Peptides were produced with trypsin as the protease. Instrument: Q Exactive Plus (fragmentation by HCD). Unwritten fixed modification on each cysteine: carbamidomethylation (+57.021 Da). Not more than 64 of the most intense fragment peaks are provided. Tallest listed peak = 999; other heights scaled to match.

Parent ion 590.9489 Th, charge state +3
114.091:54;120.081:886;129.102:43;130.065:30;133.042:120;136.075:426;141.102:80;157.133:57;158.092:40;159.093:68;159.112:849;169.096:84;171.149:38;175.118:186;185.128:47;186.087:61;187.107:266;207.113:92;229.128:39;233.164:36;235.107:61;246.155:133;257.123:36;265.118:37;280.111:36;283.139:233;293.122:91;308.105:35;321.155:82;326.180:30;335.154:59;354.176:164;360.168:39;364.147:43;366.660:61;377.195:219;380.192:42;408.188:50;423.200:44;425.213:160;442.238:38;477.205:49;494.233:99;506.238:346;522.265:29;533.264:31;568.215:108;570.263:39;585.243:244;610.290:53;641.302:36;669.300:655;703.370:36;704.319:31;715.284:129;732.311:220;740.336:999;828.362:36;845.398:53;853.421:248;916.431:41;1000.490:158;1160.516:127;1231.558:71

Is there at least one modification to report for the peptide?
No reportable modification.

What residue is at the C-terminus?
Arginine, symbol R.

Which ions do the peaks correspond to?
y1 175.118
y2 246.155
y3 377.195
y4 506.238
y5 669.300
y5²⁺ 335.154
y6 740.336
y7 853.421
y8 1000.490
y9 1160.516
y10 1231.558
b2 187.107
y1-NH3 158.092
y2-NH3 229.128
y3-NH3 360.168
b2-H2O 169.096
b6-H2O 522.265
a2 159.112
internal LA-CO 157.133
internal LA 185.128
internal AN 186.087
internal AY-CO 207.113
internal AY 235.107
internal ANA 257.123
internal CF-CO 280.111
internal PAN 283.139
internal CF 308.105
internal PANA 354.176
internal AYE 364.147
internal PANAA 425.213
internal PANAAC 585.243
Imm-F 120.081
Imm-C(cam) 133.042
Imm-Y 136.075

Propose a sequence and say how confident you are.
SVPANAACFLAYEMAR
Confidence in the match: high

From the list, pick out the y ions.
y1, y2, y3, y4, y5, y6, y7, y8, y9 and y10.

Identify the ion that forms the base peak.
That's y6 at m/z 740.336, in other words the last 6 residues (AYEMAR), charge 1+.